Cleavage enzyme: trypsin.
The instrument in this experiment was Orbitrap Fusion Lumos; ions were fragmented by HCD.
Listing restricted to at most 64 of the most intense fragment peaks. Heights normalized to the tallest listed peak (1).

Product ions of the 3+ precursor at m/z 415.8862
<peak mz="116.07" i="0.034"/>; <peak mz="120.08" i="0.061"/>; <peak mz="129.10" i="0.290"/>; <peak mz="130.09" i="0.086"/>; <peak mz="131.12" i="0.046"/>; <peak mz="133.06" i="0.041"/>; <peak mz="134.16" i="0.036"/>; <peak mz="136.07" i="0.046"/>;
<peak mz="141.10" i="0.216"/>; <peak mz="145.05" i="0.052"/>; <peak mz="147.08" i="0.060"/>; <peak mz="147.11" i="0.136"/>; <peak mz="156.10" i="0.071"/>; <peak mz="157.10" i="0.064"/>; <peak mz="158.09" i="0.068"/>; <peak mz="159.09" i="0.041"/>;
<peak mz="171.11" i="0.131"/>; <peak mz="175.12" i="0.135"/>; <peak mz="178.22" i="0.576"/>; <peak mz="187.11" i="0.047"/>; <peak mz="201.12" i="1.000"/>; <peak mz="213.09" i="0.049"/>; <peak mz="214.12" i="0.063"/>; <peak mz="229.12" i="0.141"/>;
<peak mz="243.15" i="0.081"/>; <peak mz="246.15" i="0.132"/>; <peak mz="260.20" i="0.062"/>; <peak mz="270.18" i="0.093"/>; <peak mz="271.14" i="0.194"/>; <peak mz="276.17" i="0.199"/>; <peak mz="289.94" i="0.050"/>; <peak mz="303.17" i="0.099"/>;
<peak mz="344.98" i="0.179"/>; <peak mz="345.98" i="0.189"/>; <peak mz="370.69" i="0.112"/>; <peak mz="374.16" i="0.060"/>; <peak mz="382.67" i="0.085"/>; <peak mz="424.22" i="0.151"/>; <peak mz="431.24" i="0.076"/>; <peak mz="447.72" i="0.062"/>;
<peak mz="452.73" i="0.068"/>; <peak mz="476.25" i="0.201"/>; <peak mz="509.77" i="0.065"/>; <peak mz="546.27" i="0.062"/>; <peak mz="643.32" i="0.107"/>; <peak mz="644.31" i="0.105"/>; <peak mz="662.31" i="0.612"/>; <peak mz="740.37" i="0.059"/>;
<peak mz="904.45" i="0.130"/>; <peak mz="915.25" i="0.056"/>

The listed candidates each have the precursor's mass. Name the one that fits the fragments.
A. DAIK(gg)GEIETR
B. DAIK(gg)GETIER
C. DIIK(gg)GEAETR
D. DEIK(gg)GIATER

Answer: C
Matched b and y ions by option: 2 for A, 1 for B, 7 for C and 2 for D.

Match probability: 0.99
Peak labels:
* 158.09 = y(1)-NH3
* 175.12 = y(1)
* 201.12 = a(2)
* 229.12 = b(2)
* 276.17 = y(2)
* 452.73 = y(7)^2
* 476.25 = y(4)
* 662.31 = y(6)
* 904.45 = y(7)